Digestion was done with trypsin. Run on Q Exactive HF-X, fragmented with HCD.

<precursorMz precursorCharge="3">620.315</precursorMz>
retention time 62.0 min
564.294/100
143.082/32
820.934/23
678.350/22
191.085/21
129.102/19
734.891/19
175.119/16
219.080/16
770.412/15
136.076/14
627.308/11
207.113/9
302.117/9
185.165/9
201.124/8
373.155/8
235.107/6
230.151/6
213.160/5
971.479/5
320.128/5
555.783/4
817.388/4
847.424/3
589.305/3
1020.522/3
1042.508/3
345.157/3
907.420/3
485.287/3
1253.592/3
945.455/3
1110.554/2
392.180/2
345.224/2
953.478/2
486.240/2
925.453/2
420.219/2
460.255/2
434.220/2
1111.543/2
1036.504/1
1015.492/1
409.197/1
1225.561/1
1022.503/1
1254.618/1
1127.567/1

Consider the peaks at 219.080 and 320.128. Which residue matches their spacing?
gap=101.048; residue=threonine (T); residue mass=101.048

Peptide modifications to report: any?
No, none.

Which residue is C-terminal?
Arginine, symbol R.

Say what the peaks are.
- 175.12: y1 +R
- 589.31: y4 +ERE
- 564.29: y9^2
- 678.35: y11^2 +LD
- 734.89: y12^2 +L
- 770.41: y13^2 +A
- 820.93: y14^2 +T
- 219.08: b2 +SM
- 320.13: b3 +T
- 1110.55: y9-NH3
- 555.78: y9-NH3^2
- 302.12: b3-H2O
- 373.16: b4-H2O
- 486.24: b5-H2O
- 191.09: a2

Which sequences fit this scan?
SMTALLDPAQIEERER
Estimated confidence: 0.99
Alternatives: nothing close

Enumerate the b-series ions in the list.
b2 and b3.

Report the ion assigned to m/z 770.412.
You are looking at y13^2 at m/z 770.412, which corresponds to the last 13 residues (ALLDPAQIEERER), charge 2+.

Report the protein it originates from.
Coiled-coil domain-containing protein 66 (Ccdc66, Q6NS45), residues 441 to 456.

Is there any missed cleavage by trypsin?
Yes: after R14 (1 in all).